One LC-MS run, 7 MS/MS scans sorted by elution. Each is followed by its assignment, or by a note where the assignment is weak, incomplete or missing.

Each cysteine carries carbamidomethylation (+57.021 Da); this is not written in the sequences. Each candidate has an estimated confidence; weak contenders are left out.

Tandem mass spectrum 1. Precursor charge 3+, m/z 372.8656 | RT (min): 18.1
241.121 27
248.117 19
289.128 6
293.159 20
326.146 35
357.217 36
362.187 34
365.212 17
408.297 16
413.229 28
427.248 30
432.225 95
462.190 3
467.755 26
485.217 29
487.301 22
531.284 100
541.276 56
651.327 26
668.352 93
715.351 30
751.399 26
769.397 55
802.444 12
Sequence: TFVTHVAEGR
Reliability: 90%
Mass error: +2.3 ppm
Intensity explained: 47%
Neutral mass: 1115.575 Da
Order not shown by the fragments: T1-V3, A7-R10
Peaks accounted for:
241.121 27 unknown
248.117 19 unknown
289.128 6 unknown
293.159 20 unknown
326.146 35 unknown
357.217 36 unknown
362.187 34 unknown
365.212 17 unknown
408.297 16 unknown
413.229 28 unknown
427.248 30 unknown
432.225 95 y4
462.190 3 unknown
467.755 26 unknown
485.217 29 unknown
487.301 22 unknown
531.284 100 y5
541.276 56 unknown
651.327 26 y6-NH3
668.352 93 y6
715.351 30 unknown
751.399 26 y7-H2O
769.397 55 y7
802.444 12 unknown

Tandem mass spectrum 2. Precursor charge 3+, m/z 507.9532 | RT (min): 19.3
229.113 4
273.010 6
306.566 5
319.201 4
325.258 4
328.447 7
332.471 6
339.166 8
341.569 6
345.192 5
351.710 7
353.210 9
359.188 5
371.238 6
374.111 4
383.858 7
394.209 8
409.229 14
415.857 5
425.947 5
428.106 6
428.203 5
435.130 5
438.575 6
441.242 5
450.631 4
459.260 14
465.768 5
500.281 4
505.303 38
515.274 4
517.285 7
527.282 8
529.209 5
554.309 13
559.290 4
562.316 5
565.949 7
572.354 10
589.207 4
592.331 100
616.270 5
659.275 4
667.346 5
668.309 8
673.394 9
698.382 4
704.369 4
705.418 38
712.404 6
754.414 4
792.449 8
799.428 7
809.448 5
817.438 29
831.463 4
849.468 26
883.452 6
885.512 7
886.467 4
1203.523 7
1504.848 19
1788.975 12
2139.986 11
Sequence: KKSDITGSISSVTAK
Reliability: 99%
Mass error: -2.1 ppm
Intensity explained: 52%
Protein: SusC-like TonB-dependent receptor (Fjoh_4194, A5FC74)
Residues: 121-135
Species: Flavobacterium johnsoniae
Neutral mass: 1520.838 Da
Order not shown by the fragments: K1-D4, I5-T6, S11-V12, T13-K15
Peaks accounted for:
229.113 4 unknown
273.010 6 unknown
306.566 5 unknown
319.201 4 y3
325.258 4 unknown
328.447 7 unknown
332.471 6 unknown
339.166 8 unknown
341.569 6 unknown
345.192 5 unknown
351.710 7 unknown
353.210 9 y7 2+
359.188 5 unknown
371.238 6 unknown
374.111 4 unknown
383.858 7 unknown
394.209 8 unknown
409.229 14 b8 2+
415.857 5 unknown
425.947 5 unknown
428.106 6 unknown
428.203 5 unknown
435.130 5 unknown
438.575 6 unknown
441.242 5 b4-H2O
450.631 4 unknown
459.260 14 b4
465.768 5 b9 2+
500.281 4 b10-H2O 2+
505.303 38 y5
515.274 4 unknown
517.285 7 unknown
527.282 8 unknown
529.209 5 unknown
554.309 13 unknown
559.290 4 unknown
562.316 5 unknown
565.949 7 unknown
572.354 10 unknown
589.207 4 unknown
592.331 100 y6
616.270 5 unknown
659.275 4 unknown
667.346 5 unknown
668.309 8 unknown
673.394 9 b6
698.382 4 unknown
704.369 4 unknown
705.418 38 y7
712.404 6 b7-H2O
754.414 4 unknown
792.449 8 y8
799.428 7 b8-H2O
809.448 5 unknown
817.438 29 b8
831.463 4 y9-H2O
849.468 26 y9
883.452 6 unknown
885.512 7 unknown
886.467 4 unknown
1203.523 7 unknown
1504.848 19 unknown
1788.975 12 unknown
2139.986 11 unknown

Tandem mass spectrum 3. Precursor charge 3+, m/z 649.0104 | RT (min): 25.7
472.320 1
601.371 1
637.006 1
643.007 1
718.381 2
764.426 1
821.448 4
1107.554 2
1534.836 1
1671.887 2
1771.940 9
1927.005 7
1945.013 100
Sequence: TATHVGEVSNKGYEIALR
Reliability: 90%
Mass error: +1.5 ppm
Intensity explained: 87%
Protein: TonB-linked outer membrane protein, SusC/RagA family (SAMN05444388_10450, A0A1M5M556)
Residues: 720-737
Species: Flavobacterium johnsoniae
Neutral mass: 1944.009 Da
Order not shown by the fragments: T1-T3, G6-K11, I15-R18
Peaks accounted for:
472.320 1 y4
601.371 1 y5
637.006 1 unknown
643.007 1 p-H2O 3+
718.381 2 y13 2+
764.426 1 y6
821.448 4 y7
1107.554 2 b11-NH3
1534.836 1 y14
1671.887 2 y15
1771.940 9 unknown
1927.005 7 unknown
1945.013 100 p

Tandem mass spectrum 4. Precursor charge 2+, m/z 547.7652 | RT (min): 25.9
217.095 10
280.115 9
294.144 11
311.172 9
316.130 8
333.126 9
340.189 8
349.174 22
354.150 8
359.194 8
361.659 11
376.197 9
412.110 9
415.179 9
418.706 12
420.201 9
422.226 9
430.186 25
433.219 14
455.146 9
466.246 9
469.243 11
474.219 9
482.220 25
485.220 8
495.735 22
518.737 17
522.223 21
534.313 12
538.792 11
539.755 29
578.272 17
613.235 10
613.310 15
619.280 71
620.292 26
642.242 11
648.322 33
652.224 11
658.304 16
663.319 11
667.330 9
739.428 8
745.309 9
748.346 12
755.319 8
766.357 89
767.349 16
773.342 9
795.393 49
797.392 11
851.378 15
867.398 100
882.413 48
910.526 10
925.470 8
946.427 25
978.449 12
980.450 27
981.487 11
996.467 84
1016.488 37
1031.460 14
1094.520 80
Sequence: NITFHCFR
Reliability: 99%
Mass error: +2.8 ppm
Intensity explained: 31%
Protein: Recombinase (BKM63_14110, A0A1J7BSI9)
Residues: 355-362
Species: Flavobacterium johnsoniae
Neutral mass: 1093.516 Da
Order not shown by the fragments: N1-I2, F7-R8
Peaks accounted for:
217.095 10 unknown
280.115 9 unknown
294.144 11 unknown
311.172 9 b3-H2O
316.130 8 unknown
333.126 9 unknown
340.189 8 unknown
349.174 22 unknown
354.150 8 unknown
359.194 8 unknown
361.659 11 unknown
376.197 9 unknown
412.110 9 unknown
415.179 9 unknown
418.706 12 unknown
420.201 9 unknown
422.226 9 unknown
430.186 25 unknown
433.219 14 unknown
455.146 9 unknown
466.246 9 unknown
469.243 11 unknown
474.219 9 unknown
482.220 25 y3
485.220 8 unknown
495.735 22 unknown
518.737 17 unknown
522.223 21 unknown
534.313 12 unknown
538.792 11 unknown
539.755 29 unknown
578.272 17 unknown
613.235 10 unknown
613.310 15 b5
619.280 71 y4
620.292 26 unknown
642.242 11 unknown
648.322 33 unknown
652.224 11 unknown
658.304 16 unknown
663.319 11 unknown
667.330 9 unknown
739.428 8 unknown
745.309 9 unknown
748.346 12 unknown
755.319 8 unknown
766.357 89 y5
767.349 16 unknown
773.342 9 b6
795.393 49 unknown
797.392 11 unknown
851.378 15 unknown
867.398 100 y6
882.413 48 unknown
910.526 10 unknown
925.470 8 unknown
946.427 25 unknown
978.449 12 unknown
980.450 27 unknown
981.487 11 unknown
996.467 84 unknown
1016.488 37 unknown
1031.460 14 unknown
1094.520 80 p
Looks chimeric with: VNSFDLADSK/2 at m/z 548.27, with y3 349.174, y6 648.322, y7 795.393, y9 996.467

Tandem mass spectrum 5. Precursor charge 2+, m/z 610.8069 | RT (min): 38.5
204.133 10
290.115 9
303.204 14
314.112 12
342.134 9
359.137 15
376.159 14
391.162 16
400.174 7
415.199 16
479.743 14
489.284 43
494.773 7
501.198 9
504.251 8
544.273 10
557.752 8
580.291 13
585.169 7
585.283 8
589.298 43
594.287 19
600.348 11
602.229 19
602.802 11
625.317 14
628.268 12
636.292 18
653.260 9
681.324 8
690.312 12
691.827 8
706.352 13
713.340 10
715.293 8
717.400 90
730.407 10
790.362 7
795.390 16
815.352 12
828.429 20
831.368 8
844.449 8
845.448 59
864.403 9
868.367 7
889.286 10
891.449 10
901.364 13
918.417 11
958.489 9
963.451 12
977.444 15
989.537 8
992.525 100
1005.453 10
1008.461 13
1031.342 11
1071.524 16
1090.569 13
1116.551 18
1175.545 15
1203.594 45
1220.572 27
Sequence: NNFQDLWVGK
Reliability: 99%
Mass error: +0.6 ppm
Intensity explained: 41%
Neutral mass: 1219.599 Da
Order not shown by the fragments: D5-L6, G9-K10
Peaks accounted for:
204.133 10 y2
290.115 9 unknown
303.204 14 y3
314.112 12 unknown
342.134 9 unknown
359.137 15 b3-NH3
376.159 14 b3
391.162 16 internal-FQD
400.174 7 unknown
415.199 16 internal-DLW
479.743 14 unknown
489.284 43 y4
494.773 7 unknown
501.198 9 unknown
504.251 8 internal-FQDL
544.273 10 unknown
557.752 8 unknown
580.291 13 unknown
585.169 7 unknown
585.283 8 unknown
589.298 43 unknown
594.287 19 unknown
600.348 11 unknown
602.229 19 b5-NH3
602.802 11 unknown
625.317 14 unknown
628.268 12 unknown
636.292 18 unknown
653.260 9 unknown
681.324 8 unknown
690.312 12 unknown
691.827 8 unknown
706.352 13 unknown
713.340 10 unknown
715.293 8 b6-NH3
717.400 90 y6
730.407 10 unknown
790.362 7 unknown
795.390 16 unknown
815.352 12 unknown
828.429 20 y7-NH3
831.368 8 unknown
844.449 8 unknown
845.448 59 y7
864.403 9 unknown
868.367 7 unknown
889.286 10 unknown
891.449 10 unknown
901.364 13 unknown
918.417 11 b7
958.489 9 unknown
963.451 12 unknown
977.444 15 unknown
989.537 8 unknown
992.525 100 y8
1005.453 10 unknown
1008.461 13 unknown
1031.342 11 unknown
1071.524 16 unknown
1090.569 13 unknown
1116.551 18 unknown
1175.545 15 unknown
1203.594 45 unknown
1220.572 27 unknown

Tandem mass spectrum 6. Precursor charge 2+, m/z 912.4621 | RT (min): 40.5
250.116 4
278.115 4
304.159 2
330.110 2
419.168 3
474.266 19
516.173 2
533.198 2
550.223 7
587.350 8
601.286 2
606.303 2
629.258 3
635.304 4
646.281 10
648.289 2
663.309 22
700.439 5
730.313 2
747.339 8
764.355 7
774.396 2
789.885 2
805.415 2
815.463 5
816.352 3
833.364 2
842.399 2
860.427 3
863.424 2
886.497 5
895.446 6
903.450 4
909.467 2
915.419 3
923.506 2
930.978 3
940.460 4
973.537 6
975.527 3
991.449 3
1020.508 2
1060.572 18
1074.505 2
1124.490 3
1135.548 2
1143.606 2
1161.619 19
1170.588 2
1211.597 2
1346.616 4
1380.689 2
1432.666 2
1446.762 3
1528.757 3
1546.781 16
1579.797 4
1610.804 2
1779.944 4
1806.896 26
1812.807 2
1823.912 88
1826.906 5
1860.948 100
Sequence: NYTGNLTSSADIIGLER
Reliability: 99%
Mass error: +1.9 ppm
Intensity explained: 54%
Protein: SusC-like TonB-dependent receptor (Fjoh_2008, A5FIC5)
Residues: 364-380
Species: Flavobacterium johnsoniae
Neutral mass: 1822.910 Da
Order not shown by the fragments: N1-Y2, T3-N5, G14-L15, E16-R17
Peaks accounted for:
250.116 4 a2
278.115 4 b2
304.159 2 y2
330.110 2 unknown
419.168 3 unknown
474.266 19 y4
516.173 2 unknown
533.198 2 b5-NH3
550.223 7 b5
587.350 8 y5
601.286 2 unknown
606.303 2 unknown
629.258 3 unknown
635.304 4 unknown
646.281 10 b6-NH3
648.289 2 unknown
663.309 22 b6
700.439 5 y6
730.313 2 unknown
747.339 8 b7-NH3
764.355 7 b7
774.396 2 unknown
789.885 2 unknown
805.415 2 unknown
815.463 5 y7
816.352 3 unknown
833.364 2 b8-H2O
842.399 2 unknown
860.427 3 unknown
863.424 2 unknown
886.497 5 y8
895.446 6 unknown
903.450 4 p-H2O 2+
909.467 2 unknown
915.419 3 unknown
923.506 2 unknown
930.978 3 unknown
940.460 4 unknown
973.537 6 y9
975.527 3 unknown
991.449 3 b10-H2O
1020.508 2 unknown
1060.572 18 y10
1074.505 2 unknown
1124.490 3 b11
1135.548 2 unknown
1143.606 2 y11-H2O
1161.619 19 y11
1170.588 2 unknown
1211.597 2 unknown
1346.616 4 unknown
1380.689 2 unknown
1432.666 2 unknown
1446.762 3 unknown
1528.757 3 unknown
1546.781 16 y15
1579.797 4 unknown
1610.804 2 unknown
1779.944 4 unknown
1806.896 26 unknown
1812.807 2 unknown
1823.912 88 p
1826.906 5 unknown
1860.948 100 unknown

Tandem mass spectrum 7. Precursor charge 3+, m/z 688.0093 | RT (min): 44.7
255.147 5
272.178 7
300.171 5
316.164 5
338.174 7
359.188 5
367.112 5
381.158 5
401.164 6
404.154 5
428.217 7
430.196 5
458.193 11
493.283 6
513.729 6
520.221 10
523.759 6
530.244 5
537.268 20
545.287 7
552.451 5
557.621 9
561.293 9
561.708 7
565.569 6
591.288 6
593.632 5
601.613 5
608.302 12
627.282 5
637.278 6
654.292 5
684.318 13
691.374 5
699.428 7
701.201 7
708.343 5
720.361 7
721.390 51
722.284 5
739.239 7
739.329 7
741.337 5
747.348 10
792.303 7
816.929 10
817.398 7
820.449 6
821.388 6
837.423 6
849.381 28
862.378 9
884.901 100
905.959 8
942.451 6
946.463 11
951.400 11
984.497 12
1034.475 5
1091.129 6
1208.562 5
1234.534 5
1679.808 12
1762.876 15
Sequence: SETTGIFSQQYVIAEGGFK
Reliability: 60%
Next best: something else - 40%
Neutral mass: 2061.006 Da
Peaks accounted for:
255.147 5 unknown
272.178 7 unknown
300.171 5 unknown
316.164 5 unknown
338.174 7 unknown
359.188 5 unknown
367.112 5 unknown
381.158 5 unknown
401.164 6 b4-H2O
404.154 5 unknown
428.217 7 unknown
430.196 5 unknown
458.193 11 b5-H2O
493.283 6 unknown
513.729 6 unknown
520.221 10 unknown
523.759 6 unknown
530.244 5 unknown
537.268 20 y5
545.287 7 unknown
552.451 5 unknown
557.621 9 unknown
561.293 9 unknown
561.708 7 unknown
565.569 6 unknown
591.288 6 y6-NH3
593.632 5 unknown
601.613 5 unknown
608.302 12 y6
627.282 5 unknown
637.278 6 unknown
654.292 5 unknown
684.318 13 unknown
691.374 5 unknown
699.428 7 unknown
701.201 7 unknown
708.343 5 unknown
720.361 7 unknown
721.390 51 y7
722.284 5 unknown
739.239 7 unknown
739.329 7 unknown
741.337 5 unknown
747.348 10 unknown
792.303 7 unknown
816.929 10 unknown
817.398 7 unknown
820.449 6 y8
821.388 6 unknown
837.423 6 unknown
849.381 28 unknown
862.378 9 unknown
884.901 100 unknown
905.959 8 unknown
942.451 6 unknown
946.463 11 unknown
951.400 11 unknown
984.497 12 unknown
1034.475 5 unknown
1091.129 6 unknown
1208.562 5 unknown
1234.534 5 unknown
1679.808 12 unknown
1762.876 15 unknown

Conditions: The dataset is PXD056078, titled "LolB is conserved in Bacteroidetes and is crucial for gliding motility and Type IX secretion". Sample from Flavobacterium johnsoniae. The protease used was trypsin. The mass spectrometer used for acquisition was timsTOF Pro.